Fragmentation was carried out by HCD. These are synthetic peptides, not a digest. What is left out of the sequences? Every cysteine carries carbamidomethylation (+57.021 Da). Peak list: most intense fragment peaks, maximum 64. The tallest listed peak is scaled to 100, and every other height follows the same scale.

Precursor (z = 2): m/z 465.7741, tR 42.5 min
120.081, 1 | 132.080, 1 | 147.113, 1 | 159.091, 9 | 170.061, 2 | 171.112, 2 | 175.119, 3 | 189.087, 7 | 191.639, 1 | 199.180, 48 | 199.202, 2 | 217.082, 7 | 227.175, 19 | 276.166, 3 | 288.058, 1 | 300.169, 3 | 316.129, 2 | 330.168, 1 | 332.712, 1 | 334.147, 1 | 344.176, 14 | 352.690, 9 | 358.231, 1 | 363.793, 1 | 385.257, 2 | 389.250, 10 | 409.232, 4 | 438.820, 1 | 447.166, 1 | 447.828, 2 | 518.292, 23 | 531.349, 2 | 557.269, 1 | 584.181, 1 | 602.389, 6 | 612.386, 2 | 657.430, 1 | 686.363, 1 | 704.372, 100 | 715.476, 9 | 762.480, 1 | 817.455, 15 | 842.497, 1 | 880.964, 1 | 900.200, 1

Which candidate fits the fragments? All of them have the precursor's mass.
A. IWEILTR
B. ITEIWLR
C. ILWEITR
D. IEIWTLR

Answer C: ILWEITR. Ion matches (b and y): 6 for A, 4 for B, 9 for C and 4 for D.

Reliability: 99%
Peak assignments: 159.091: immonium W, 175.119: y1, 199.180: a2, 227.175: b2, 276.166: y2, 300.169: internal LW, 316.129: internal WE, 344.176: y5-NH3++, 352.690: y5++, 385.257: a3, 389.250: y3, 409.232: y6++, 518.292: y4, 686.363: y5-H2O, 704.372: y5, 817.455: y6